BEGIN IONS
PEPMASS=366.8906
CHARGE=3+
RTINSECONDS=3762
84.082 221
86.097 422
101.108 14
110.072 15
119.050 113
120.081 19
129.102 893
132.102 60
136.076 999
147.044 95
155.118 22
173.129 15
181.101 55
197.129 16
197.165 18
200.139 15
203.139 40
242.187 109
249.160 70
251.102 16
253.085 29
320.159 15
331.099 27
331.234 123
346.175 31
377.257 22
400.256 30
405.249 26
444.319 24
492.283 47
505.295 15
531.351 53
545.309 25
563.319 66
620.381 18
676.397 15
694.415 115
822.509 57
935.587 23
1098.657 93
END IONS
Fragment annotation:
132.102: y1
203.139: y2
331.234: y3
444.319: y4
531.351: y5
694.415: y6
822.509: y7
935.587: y8
405.249: b3
676.397: y6-H2O
249.160: a2
377.257: a3
1098.657: precursor
200.139: internal KA
242.187: internal LK
251.102: internal YS
400.256: internal SIKA
492.283: internal LKYS
84.082: immonium K-NH3
86.097: immonium L/I
101.108: immonium K
136.076: immonium Y
Hits:
* YLKYSIKAL - 0.99
Molecular formula: C54H87N11O13; Theoretical neutral mass: 1097.6485 Da; Error: +1.4 ppm; Matched intensity: 64%; Bond coverage: 8 of 8; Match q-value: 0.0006; Source protein: Histone H1.10 (H1-10, Q92522); Species: Homo sapiens; Observed mass: 1097.650 Da; Order not shown by the fragments: none

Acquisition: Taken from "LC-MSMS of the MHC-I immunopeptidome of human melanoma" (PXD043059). Biological source: Homo sapiens. Sample details: extract: MHC class I immunoprecipitated peptides. Measurement was carried out with no protease digestion. The peptides were measured on orbitrap.